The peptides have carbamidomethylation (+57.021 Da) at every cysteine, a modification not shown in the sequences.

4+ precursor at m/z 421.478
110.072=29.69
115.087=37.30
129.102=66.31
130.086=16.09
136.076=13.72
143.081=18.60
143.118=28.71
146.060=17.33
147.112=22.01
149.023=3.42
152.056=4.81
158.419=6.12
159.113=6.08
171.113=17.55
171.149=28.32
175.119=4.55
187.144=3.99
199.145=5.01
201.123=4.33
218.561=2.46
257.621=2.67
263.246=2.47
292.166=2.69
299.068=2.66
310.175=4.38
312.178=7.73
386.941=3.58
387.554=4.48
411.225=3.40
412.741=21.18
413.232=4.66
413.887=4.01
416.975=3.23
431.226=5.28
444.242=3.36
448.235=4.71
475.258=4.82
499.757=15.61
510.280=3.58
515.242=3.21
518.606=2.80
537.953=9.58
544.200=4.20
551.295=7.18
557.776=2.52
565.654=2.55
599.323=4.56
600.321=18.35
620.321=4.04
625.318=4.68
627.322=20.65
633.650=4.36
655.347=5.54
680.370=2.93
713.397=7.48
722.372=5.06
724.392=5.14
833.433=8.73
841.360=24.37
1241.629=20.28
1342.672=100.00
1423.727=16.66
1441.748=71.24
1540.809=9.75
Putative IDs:
#1 AAVVTKDHHVDVTYK	99%
Mods: none | Chemical formula: C75H119N21O23 | Share of listed intensity explained: 70% | Cleavages seen: 12 of 14 | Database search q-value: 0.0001 | Protein's organism: Escherichia coli
Labelled peaks: 110.072 H immonium | 115.087 a2 | 129.102 y1-18 | 130.086 y1-17 | 136.076 Y immonium | 143.081 b2 | 143.118 int AV-28 | 147.112 y1 | 171.113 int AV | 171.149 int VV-28 | 199.145 int VV | 201.123 int VT | 292.166 y2-18 | 310.175 y2 | 411.225 y3 | 416.975 prec-18(4+) | 431.226 y7(2+) | 444.242 int VTKD | 448.235 y11(3+) | 499.757 y8(2+) | 537.953 y14(3+) | 625.318 y5 | 724.392 y6 | 1241.629 y10 | 1342.672 y11 | 1423.727 y12-18 | 1441.748 y12 | 1540.809 y13

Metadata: Sample source (organism): Escherichia coli. Experimental condition: strain: chi1488 (minicell-producing); material: minicells (cell poles); extract: anti-GFP pull-down of MS2-GFP-bound RNA, on-bead tryptic digest. Enzyme: trypsin. Mass spectrometer: Q Exactive Plus. These are deconvoluted peaks, so an ion of higher charge, the precursor included, can appear at its 1+ m/z.